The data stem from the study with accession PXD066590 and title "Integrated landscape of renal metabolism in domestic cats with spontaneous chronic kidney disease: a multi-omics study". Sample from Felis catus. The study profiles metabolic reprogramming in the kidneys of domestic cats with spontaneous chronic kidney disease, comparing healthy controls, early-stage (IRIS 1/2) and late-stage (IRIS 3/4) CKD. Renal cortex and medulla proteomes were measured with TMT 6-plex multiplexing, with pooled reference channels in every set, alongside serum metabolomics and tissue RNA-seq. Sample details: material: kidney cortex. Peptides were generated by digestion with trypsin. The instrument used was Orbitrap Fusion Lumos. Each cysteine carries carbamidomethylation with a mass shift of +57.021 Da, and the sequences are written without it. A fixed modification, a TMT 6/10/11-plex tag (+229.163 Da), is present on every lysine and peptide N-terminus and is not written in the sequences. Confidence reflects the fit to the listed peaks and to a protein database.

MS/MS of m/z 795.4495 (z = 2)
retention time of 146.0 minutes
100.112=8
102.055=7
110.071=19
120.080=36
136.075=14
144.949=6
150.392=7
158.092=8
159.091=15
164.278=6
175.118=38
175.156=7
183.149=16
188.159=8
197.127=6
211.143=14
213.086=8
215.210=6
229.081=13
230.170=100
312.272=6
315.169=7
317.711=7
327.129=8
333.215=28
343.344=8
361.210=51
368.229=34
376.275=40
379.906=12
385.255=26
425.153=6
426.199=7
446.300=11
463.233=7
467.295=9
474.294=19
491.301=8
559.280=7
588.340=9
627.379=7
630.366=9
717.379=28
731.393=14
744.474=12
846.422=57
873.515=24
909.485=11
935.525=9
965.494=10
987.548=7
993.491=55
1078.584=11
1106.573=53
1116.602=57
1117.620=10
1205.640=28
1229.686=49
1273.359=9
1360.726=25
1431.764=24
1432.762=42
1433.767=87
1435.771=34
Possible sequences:
- MLGGEEFLVPLR [99%]
Elemental formula: C70[13C]4H121N16[15N]O19S | Error: -0.3 ppm | Bond coverage: 9 of 11 | Source protein: Ubiquitin-like protein ISG15 (ISG15, B3IX46) | Residues: 9-20 | Protein's organism: Felis catus
Labelled peaks: 102.055 -> immonium E, 120.080 -> immonium F, 158.092 -> y1-17, 175.118 -> y1, 183.149 -> PL-28 internal, 197.127 -> VP internal, 211.143 -> PL internal, 230.170 -> intact tag, 333.215 -> a1, 361.210 -> b1, 368.229 -> y3-17, 385.255 -> y3, 446.300 -> a2, 467.295 -> y4-17, 474.294 -> b2, 588.340 -> b4, 717.379 -> b5, 744.474 -> y6, 846.422 -> b6, 873.515 -> y7, 965.494 -> a7, 993.491 -> b7, 1078.584 -> a8, 1106.573 -> b8, 1116.602 -> y10, 1205.640 -> b9, 1229.686 -> y11